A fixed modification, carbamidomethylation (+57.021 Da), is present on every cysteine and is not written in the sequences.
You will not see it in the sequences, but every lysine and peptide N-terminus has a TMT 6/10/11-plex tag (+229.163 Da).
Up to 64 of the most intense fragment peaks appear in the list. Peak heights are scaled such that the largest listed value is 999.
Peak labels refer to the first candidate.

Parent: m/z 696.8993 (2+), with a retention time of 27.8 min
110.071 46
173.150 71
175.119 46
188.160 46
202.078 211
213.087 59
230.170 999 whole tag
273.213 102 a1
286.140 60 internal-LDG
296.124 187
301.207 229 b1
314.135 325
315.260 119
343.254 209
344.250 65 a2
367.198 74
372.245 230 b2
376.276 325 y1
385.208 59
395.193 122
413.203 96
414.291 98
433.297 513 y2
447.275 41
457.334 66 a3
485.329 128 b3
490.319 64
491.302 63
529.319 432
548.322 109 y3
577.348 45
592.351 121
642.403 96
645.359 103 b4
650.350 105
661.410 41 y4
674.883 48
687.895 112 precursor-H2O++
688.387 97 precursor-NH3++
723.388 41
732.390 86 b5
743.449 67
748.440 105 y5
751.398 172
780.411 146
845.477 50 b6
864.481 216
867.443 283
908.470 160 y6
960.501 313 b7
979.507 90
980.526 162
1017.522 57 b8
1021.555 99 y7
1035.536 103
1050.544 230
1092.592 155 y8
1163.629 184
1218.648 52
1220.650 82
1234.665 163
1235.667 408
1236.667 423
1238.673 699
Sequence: AALCSLDGK, very high
PTMs: only the fixed ones | Molecular formula: C54[13C]8H107N13[15N]2O18S | Precursor error: -0.6 ppm | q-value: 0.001 | Measured neutral mass: 1391.784 Da | Order not shown by the fragments: none

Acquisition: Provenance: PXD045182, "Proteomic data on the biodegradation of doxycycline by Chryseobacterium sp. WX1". The sample was taken from Chryseobacterium sp. P567. Experimental condition: strain: WX1; material: cells; time: 24 h; medium: doxycycline degradation medium. The digest was prepared with trypsin. Spectra were recorded on Orbitrap Exploris 480 using HCD fragmentation.